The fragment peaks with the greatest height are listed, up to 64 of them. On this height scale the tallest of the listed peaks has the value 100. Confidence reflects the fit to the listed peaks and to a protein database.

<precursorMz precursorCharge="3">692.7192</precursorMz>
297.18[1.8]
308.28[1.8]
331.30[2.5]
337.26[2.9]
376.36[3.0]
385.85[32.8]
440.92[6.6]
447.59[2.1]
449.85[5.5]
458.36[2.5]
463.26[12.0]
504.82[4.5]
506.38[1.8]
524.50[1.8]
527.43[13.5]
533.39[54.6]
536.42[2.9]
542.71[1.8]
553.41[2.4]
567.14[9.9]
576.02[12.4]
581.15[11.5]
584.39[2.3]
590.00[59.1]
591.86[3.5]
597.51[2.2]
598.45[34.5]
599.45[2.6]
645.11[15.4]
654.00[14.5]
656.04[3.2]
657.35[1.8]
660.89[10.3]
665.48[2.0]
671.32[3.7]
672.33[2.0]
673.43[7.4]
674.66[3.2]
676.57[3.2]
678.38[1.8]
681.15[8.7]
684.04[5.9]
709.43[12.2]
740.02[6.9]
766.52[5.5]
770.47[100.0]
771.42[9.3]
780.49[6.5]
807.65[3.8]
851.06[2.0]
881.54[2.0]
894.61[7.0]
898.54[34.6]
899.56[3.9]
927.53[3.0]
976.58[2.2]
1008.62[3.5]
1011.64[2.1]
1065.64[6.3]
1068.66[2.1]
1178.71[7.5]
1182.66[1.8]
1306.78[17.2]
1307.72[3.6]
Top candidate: [TMT6plex]-TPVAPAQNGIQPPISNSR
P(correct): 99%
Modifications: a TMT 6/10/11-plex tag on the N-terminus | Monoisotopic mass: 2075.1326 Da | Error: +1.5 ppm | Neutral mass: 2075.136 Da
Assignments:
297.18[1.8] <n/a>
308.28[1.8] <n/a>
331.30[2.5] <b1>
337.26[2.9] <y6^2>
376.36[3.0] <y3>
385.85[32.8] <y7^2>
440.92[6.6] <n/a>
447.59[2.1] <n/a>
449.85[5.5] <y8^2>
458.36[2.5] <n/a>
463.26[12.0] <y4>
504.82[4.5] <n/a>
506.38[1.8] <n/a>
524.50[1.8] <n/a>
527.43[13.5] <b3>
533.39[54.6] <b9^2>
536.42[2.9] <n/a>
542.71[1.8] <n/a>
553.41[2.4] <n/a>
567.14[9.9] <n/a>
576.02[12.4] <n/a>
581.15[11.5] <b10-H2O^2>
584.39[2.3] <n/a>
590.00[59.1] <b10^2>
591.86[3.5] <y11^2>
597.51[2.2] <n/a>
598.45[34.5] <b4>
599.45[2.6] <b4 iso1>
645.11[15.4] <b11-H2O^2>
654.00[14.5] <b11^2>
656.04[3.2] <y12^2>
657.35[1.8] <n/a>
660.89[10.3] <n/a>
665.48[2.0] <n/a>
671.32[3.7] <n/a>
672.33[2.0] <n/a>
673.43[7.4] <y6>
674.66[3.2] <n/a>
676.57[3.2] <n/a>
678.38[1.8] <n/a>
681.15[8.7] <n/a>
684.04[5.9] <n/a>
709.43[12.2] <n/a>
740.02[6.9] <y14^2>
766.52[5.5] <b6>
770.47[100.0] <y7>
771.42[9.3] <y7 iso1>
780.49[6.5] <n/a>
807.65[3.8] <b14^2>
851.06[2.0] <n/a>
881.54[2.0] <y8-NH3>
894.61[7.0] <b7>
898.54[34.6] <y8>
899.56[3.9] <y8 iso1>
927.53[3.0] <n/a>
976.58[2.2] <n/a>
1008.62[3.5] <b8>
1011.64[2.1] <y9>
1065.64[6.3] <b9>
1068.66[2.1] <y10>
1178.71[7.5] <b10>
1182.66[1.8] <y11>
1306.78[17.2] <b11>
1307.72[3.6] <b11 iso1>

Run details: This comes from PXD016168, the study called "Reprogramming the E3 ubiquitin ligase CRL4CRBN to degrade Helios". The biological material was derived from Homo sapiens. Proteins were digested with trypsin. These are CID spectra acquired on Orbitrap Fusion Lumos. Fragments were measured at unit resolution, so match them within 0.5 m/z.